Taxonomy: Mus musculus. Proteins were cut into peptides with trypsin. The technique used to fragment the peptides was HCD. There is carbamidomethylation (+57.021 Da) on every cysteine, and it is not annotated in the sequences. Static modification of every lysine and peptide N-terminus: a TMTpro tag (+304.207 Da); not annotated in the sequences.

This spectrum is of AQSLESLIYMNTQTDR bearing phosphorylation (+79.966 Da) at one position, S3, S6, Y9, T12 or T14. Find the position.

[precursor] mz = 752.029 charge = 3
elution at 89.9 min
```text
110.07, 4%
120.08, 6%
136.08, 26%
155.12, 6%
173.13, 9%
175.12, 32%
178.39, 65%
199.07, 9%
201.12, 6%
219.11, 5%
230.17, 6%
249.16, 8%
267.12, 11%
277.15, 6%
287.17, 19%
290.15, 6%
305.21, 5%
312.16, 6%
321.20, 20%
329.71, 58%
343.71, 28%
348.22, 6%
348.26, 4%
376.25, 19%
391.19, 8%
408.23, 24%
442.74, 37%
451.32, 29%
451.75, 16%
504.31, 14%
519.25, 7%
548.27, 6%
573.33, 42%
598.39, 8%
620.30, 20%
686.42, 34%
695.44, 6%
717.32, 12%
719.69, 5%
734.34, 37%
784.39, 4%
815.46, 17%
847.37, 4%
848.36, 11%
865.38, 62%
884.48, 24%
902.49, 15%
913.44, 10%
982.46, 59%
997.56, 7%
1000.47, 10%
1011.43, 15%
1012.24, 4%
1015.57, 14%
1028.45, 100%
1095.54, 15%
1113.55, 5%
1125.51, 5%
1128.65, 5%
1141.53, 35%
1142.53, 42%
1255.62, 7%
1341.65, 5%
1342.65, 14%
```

The site is S3: AQS(ph)LESLIYMNTQTDR. What is seen for b4 at 784.39, b5 at 913.44 and y11 at 1341.65 fits S3 and does not fit S6. With the modification on S3 there is a fit to b5 at 913.44, y8 at 1028.45 and y9 at 1141.53; with it on Y9 there is not. On the basis of y6 at 734.34, y7 at 865.38 and y8 at 1028.45, the site that fits is S3, not T12.

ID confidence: very high
Fragment annotation:
Imm-Y	136.08
int SL-CO	173.13
y1	175.12
int SL	201.12
int IY-CO	249.16
int IY	277.15
y2	290.15
tag ion	305.21
a1	348.26
b1	376.25
y3	391.19
b2	504.31
y4	519.25
b3-H3PO4	573.33
y5	620.30
b4-H3PO4	686.42
y6-NH3	717.32
y6	734.34
b4	784.39
b5-H3PO4	815.46
y7-H2O	847.37
y7-NH3	848.36
y7	865.38
b6-H3PO4	902.49
b5	913.44
b6-H2O	982.46
b6	1000.47
y8-NH3	1011.43
b7-H3PO4	1015.57
y8	1028.45
b7-H2O	1095.54
b7	1113.55
b8-H3PO4	1128.65
y9	1141.53
y9 isotope	1142.53
y11	1341.65